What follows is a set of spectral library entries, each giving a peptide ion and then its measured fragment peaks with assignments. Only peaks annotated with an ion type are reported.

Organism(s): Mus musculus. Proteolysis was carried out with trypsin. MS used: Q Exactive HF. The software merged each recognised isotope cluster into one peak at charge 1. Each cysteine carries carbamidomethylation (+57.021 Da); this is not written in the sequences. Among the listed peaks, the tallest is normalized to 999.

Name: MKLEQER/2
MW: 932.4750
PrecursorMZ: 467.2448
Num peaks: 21
102.056 16 immonium E
104.054 116 immonium M
112.088 14 immonium R-NH3
158.093 26 y1-NH3
175.120 117 y1
243.117 33 b2-NH3
260.144 94 b2
287.135 13 y2-NH3
304.163 22 y2
355.217 23 b3-H2O
371.194 11 int. LEQ
373.228 64 b3
415.195 17 y3-NH3
432.222 102 y3
543.253 17 y4-H2O
561.265 284 y4
657.322 17 y5-NH3
674.349 999 y5
785.417 67 y6-NH3
802.444 329 y6
933.485 126 p
Conf.: almost certain